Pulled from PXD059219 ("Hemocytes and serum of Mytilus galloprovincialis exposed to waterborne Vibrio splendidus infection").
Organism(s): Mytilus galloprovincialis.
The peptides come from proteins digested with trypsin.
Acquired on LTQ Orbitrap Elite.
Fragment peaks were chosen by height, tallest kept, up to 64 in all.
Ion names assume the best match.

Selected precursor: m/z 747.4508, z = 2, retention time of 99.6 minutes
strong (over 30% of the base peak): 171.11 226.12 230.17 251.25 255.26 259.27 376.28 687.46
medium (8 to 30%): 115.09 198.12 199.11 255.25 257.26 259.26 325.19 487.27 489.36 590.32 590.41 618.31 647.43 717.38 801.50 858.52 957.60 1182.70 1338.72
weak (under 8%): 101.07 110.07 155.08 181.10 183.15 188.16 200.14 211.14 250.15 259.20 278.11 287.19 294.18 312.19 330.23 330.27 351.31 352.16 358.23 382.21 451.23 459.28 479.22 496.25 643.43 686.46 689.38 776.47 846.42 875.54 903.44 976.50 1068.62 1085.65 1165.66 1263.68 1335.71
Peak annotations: 101.07 is imm(Q) | 171.11 is a2 | 181.10 is b2-H2O | 199.11 is b2 | 230.17 is cleaved tag | 294.18 is b3-H2O | 312.19 is b3 | 325.19 is internal-PQV | 376.28 is y1 | 382.21 is internal-PQVG | 489.36 is y2 | 496.25 is internal-PQVGN | 590.41 is y3 | 687.46 is y4 | 801.50 is y5 | 858.52 is y6 | 957.60 is y7 | 1068.62 is y8-NH3 | 1085.65 is y8 | 1182.70 is y9
Candidate sequences:
#1 TPLPQVGNPTLK[TMT6plex] [0.99]
Elemental formula: C65[13C]4H117N16[15N]O19
Theoretical neutral mass: 1492.8816 Da
Precursor mass error: +3.6 ppm
Bond coverage: 10 of 11
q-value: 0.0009
Taxon: Mytilus galloprovincialis
Stretches of unproven order: T1-P2